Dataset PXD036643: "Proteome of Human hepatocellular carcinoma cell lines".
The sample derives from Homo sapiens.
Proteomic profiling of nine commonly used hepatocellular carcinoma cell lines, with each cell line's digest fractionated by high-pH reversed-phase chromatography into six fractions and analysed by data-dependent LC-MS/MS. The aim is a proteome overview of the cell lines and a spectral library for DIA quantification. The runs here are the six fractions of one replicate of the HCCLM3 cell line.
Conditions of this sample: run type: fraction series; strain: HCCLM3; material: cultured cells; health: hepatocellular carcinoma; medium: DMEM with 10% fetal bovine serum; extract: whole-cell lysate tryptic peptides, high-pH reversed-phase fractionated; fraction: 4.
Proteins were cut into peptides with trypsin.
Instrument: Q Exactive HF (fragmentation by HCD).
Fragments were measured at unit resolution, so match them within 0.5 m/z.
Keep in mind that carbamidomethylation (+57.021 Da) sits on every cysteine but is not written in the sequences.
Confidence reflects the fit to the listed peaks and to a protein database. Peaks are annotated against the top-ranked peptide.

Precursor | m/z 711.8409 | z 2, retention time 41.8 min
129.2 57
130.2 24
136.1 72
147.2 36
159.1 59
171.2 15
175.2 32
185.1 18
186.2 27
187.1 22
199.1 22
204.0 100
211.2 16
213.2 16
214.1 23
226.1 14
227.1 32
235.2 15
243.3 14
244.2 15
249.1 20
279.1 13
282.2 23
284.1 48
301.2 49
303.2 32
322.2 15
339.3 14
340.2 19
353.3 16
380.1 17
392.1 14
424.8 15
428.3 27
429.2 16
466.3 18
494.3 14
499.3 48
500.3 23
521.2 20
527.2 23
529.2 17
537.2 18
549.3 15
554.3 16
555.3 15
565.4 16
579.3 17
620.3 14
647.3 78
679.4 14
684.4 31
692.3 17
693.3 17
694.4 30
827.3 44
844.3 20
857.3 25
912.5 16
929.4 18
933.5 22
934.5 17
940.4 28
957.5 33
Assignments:
147.2 → y1+ +K
204.0 → y2+ +G
303.2 → y3+ +V
466.3 → y4+ +Y
579.3 → y5+ +L
694.4 → y6+ +D
857.3 → y7+ +Y
301.2 → b2+ +WN
844.3 → b6+
957.5 → b7+ +L
129.2 → y1-H2O+
186.2 → y2-H2O+
284.1 → b2-NH3+
549.3 → b4-NH3+
827.3 → b6-NH3+
940.4 → b7-NH3+
929.4 → a7+
136.1 → Y immonium
Matches:
- WNQHYDLYVGK (99%)
PTMs: none
Mass error: -3.9 ppm
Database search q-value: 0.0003
Protein match: E3 ubiquitin-protein ligase SMURF1 (SMURF1, Q9HCE7)
Location: 62-72
Organism: Homo sapiens
Observed mass: 1421.667 Da